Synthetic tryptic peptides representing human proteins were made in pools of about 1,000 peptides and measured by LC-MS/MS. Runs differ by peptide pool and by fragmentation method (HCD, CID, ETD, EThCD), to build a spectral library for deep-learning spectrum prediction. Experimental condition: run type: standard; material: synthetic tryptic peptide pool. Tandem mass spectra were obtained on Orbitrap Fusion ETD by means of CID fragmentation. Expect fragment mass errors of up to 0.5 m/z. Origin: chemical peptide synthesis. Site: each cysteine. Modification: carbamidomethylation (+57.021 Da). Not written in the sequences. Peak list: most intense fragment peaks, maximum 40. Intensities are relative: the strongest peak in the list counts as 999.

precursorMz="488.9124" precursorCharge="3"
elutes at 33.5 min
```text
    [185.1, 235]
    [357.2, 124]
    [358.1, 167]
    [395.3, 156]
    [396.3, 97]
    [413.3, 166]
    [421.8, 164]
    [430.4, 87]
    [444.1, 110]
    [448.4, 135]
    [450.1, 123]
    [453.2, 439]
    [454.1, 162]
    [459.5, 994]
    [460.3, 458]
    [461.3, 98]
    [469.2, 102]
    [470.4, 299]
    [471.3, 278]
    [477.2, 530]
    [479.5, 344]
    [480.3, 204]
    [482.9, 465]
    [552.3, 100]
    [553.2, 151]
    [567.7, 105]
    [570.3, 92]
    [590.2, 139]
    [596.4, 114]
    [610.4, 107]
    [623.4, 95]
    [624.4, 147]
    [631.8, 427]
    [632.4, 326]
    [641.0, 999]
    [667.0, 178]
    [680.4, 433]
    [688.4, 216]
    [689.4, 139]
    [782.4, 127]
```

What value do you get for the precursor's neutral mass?
With 1.00728 as the proton mass, (m/z − 1.00728) × 3 = 1463.715 Da.

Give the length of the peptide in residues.
Peptide length = 14 residues.

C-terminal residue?
A = alanine.

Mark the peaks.
- b(2), 185.1
- y(9)++, 448.4
- b(13)+++, 459.5
- parent-H2O+++, 482.9
- b(5)-H2O, 552.3
- b(11)++, 567.7
- b(5), 570.3
- y(11)++, 590.2
- y(6), 610.4
- b(12)++, 624.4
- y(12)++, 641.0
- b(13)++, 688.4
- y(8), 782.4

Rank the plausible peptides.
SPTFHLGDAAHLQA - 99%

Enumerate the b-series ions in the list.
b2, b5, b11, b12 and b13.

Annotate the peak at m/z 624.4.
m/z 624.4 is labelled b(12)++, which refers to the first 12 residues (SPTFHLGDAAHL), charge 2+.